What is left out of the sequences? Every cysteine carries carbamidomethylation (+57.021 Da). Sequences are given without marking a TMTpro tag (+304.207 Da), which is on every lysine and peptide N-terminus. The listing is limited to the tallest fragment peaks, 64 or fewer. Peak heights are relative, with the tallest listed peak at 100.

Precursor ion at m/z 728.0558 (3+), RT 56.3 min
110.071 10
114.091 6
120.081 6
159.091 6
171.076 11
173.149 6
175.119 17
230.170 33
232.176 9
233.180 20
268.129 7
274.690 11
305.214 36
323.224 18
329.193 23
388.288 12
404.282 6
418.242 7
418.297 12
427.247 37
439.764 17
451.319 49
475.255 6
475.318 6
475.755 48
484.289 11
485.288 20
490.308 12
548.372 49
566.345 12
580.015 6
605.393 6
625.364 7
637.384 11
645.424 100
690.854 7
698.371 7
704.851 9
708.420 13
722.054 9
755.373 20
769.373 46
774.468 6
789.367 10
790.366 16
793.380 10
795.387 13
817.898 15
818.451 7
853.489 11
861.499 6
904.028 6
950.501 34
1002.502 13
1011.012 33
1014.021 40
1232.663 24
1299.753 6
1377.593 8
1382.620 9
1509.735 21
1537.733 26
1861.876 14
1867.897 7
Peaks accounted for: y1 at 451.32, y2 at 548.37, y2(2+) at 274.69, y3 at 645.42, y4 at 774.47, y5 at 861.50, y8 at 1232.66, b1 at 418.30, b4(2+) at 418.24, b5 at 950.50, b5(2+) at 475.76, b9(2+) at 704.85, b10 at 1537.73, b10(2+) at 769.37, b11(2+) at 817.90, b4-NH3 at 818.45, a10 at 1509.74, precursor-H2O(3+) at 722.05, W immonium at 159.09, intact tag at 305.21
Best hit: ITCRN[Deamidated]GQWSEPPK
Posterior probability: 99%
Competing matches: none close
Matched intensity: 48% | Backbone bonds with an ion: 8 of 12 | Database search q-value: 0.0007

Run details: The origin of the sample is Homo sapiens. Digest: trypsin. Fragment spectra were generated by HCD and measured on Orbitrap Exploris 480.